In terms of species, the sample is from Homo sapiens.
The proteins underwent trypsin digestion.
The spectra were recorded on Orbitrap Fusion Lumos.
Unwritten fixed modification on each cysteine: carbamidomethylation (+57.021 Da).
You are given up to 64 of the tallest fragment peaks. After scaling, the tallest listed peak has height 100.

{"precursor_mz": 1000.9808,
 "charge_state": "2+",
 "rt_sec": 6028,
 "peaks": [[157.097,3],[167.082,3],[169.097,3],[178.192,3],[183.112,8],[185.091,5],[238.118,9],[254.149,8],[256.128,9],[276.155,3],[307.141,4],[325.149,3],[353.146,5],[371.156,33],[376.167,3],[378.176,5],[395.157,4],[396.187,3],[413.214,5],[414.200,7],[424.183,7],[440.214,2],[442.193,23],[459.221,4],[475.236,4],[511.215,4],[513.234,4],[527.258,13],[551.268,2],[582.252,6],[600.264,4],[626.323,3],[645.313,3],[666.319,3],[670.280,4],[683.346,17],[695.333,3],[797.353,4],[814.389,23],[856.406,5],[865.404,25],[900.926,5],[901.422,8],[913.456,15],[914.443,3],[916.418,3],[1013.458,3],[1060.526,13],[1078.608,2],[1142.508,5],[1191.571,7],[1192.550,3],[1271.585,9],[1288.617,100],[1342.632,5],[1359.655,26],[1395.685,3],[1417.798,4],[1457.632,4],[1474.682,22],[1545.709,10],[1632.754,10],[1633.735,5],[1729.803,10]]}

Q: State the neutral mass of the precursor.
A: 1999.947 Da, obtained as 2 × (m/z − 1.00728).

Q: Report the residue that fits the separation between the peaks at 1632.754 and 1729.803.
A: The distance between the peaks is 97.049, which fits the residue mass of proline (P), 97.053.

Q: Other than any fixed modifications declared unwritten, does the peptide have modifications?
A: No.

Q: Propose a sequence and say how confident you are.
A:
#1 ISAPSADAPMFVMGVNHEK (secure)

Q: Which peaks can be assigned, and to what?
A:
157.10	internal GV
167.08	internal PS-H2O
169.10	internal AP
183.11	b2-H2O
185.09	internal PS
238.12	internal SAP-H2O
254.15	b3-H2O
256.13	internal SAP
276.16	y2
371.16	internal PSAD
376.17	internal PMF
396.19	y3-NH3
413.21	y3
442.19	internal PSADA
475.24	internal PMFV
527.26	y4
626.32	y5
666.32	y6-NH3
683.35	y6
695.33	b8-H2O
797.35	y7-NH3
814.39	y7
856.41	y16-H2O++
865.40	y16++
900.93	y17++
901.42	y17++ iso1
913.46	y8
1060.53	y9
1191.57	y10
1271.59	y11-NH3
1288.62	y11
1342.63	y12-NH3
1359.66	y12
1545.71	y14
1632.75	y15
1729.80	y16